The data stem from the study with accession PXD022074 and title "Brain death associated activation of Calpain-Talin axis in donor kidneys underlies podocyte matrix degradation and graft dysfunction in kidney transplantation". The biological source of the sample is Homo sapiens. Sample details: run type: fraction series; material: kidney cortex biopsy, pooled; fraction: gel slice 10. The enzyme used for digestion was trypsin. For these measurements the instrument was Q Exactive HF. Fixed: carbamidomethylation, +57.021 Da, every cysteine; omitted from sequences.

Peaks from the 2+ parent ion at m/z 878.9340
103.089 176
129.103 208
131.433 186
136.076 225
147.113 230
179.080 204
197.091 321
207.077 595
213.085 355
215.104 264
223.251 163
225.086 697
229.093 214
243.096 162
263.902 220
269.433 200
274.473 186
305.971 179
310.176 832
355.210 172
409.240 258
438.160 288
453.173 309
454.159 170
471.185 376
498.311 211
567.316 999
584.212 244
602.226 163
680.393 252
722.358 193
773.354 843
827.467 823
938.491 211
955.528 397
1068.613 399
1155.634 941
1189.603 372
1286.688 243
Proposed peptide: [+42.0106]-EAGGNMSIQFLGTVYK
Confidence: likely
Neutral mass: 1755.853 Da
Interpreted peaks:
103.089 176 ?
129.103 208 y1-H2O
131.433 186 ?
136.076 225 immonium Y
147.113 230 y1
179.080 204 ?
197.091 321 ?
207.077 595 ?
213.085 355 ?
215.104 264 a2
223.251 163 ?
225.086 697 b2-H2O
229.093 214 int GGN
243.096 162 b2
263.902 220 ?
269.433 200 ?
274.473 186 ?
305.971 179 ?
310.176 832 y2
355.210 172 ?
409.240 258 y3
438.160 288 ?
453.173 309 b5-H2O
454.159 170 b5-NH3
471.185 376 b5
498.311 211 ?
567.316 999 y5
584.212 244 b6-H2O
602.226 163 b6
680.393 252 y6
722.358 193 ?
773.354 843 ?
827.467 823 y7
938.491 211 y8-NH3
955.528 397 y8
1068.613 399 y9
1155.634 941 y10
1189.603 372 ?
1286.688 243 y11